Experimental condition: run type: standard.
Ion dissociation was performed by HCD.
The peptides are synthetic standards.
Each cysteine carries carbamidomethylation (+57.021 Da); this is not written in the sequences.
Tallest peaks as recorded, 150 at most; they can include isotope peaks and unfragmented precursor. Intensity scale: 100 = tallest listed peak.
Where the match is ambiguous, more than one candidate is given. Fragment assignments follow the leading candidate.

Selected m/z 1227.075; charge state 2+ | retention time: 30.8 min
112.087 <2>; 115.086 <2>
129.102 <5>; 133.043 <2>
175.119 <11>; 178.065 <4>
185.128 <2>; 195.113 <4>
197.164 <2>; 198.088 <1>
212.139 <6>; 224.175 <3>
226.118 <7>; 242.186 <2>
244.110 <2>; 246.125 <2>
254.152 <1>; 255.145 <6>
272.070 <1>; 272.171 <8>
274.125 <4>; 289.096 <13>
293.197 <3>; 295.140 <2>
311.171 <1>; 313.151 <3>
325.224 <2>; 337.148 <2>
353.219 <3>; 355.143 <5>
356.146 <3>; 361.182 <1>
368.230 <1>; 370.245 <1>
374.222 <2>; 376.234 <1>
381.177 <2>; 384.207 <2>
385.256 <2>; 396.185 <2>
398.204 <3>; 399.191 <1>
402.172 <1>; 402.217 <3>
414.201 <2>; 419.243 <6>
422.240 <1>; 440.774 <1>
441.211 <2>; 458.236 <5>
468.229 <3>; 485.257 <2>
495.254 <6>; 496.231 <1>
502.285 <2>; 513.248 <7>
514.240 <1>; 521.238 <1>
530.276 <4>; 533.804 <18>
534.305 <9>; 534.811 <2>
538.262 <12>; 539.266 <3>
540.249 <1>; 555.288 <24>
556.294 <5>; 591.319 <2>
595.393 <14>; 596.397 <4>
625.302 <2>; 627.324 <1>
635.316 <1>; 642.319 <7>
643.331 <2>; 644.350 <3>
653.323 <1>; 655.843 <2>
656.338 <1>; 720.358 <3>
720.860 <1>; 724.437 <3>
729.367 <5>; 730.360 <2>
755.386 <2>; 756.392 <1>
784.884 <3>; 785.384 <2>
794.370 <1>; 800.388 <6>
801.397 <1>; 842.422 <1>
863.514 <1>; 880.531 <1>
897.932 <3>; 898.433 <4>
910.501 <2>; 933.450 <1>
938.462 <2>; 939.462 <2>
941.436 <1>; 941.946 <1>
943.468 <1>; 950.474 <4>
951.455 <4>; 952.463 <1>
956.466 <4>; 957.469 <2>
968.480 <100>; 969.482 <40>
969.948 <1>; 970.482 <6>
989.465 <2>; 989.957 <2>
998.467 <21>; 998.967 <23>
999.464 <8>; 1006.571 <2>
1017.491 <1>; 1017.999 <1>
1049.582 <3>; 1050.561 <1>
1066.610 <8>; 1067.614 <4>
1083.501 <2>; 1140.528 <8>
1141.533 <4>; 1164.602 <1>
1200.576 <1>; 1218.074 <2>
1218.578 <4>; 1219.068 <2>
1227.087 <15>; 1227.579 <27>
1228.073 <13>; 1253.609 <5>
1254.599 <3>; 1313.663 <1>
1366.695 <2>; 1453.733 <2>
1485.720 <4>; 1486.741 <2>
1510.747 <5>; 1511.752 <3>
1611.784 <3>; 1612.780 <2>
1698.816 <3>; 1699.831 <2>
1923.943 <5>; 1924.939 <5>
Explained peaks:
175.12: y1 +R
272.17: y2 +P
385.26: y3 +L
595.39: y5 +PL
724.44: y6 +E
880.53: y7 +R
1066.61: y9 +GE
655.84: y11^2 +ED
720.36: y12^2 +E
784.88: y13^2 +E
897.93: y15^2 +PE
941.44: y16^2 +S
969.95: y17^2 +G
998.47: y18^2 +G
185.13: b2 +LA
255.15: y2-NH3
368.23: y3-NH3
863.51: y7-NH3
1049.58: y9-NH3
1164.60: y10-NH3
989.47: y18-H2O^2
254.15: b3-H2O
1218.07: prec-H2O^2
1218.58: prec-NH3^2
356.15: int(PEE)
112.09: imm R-NH3
596.40: y5 13C
720.86: y12^2 13C
785.38: y13^2 13C
898.43: y15^2 13C
941.95: y16^2 13C
998.97: y18^2 13C
999.46: y18^2 13C2
1067.61: y9 13C
Peptide: LASADGGSPEEEEDGEREPLLPR (99%)
Modifications: none | Elemental formula: C101H161N29O42 | Theoretical neutral mass: 2452.1354 Da | Bond coverage: 15 of 22 | Observed mass: 2452.135 Da
Likely interfering peptide: KLCQPQSTGSLLGDPAASSPPGER [z=2] - b2 242.19, y3 361.18, b3 402.22, y4 458.24, b4 530.28, y5 555.29, b5 627.32, y6 642.32, b6 755.39, y8 800.39, b7 842.42, b8 943.47, y10 968.48, y11 1083.50, y12 1140.53, y13 1253.61, y14 1366.70, y15 1453.73, y16 1510.75, y20 1923.94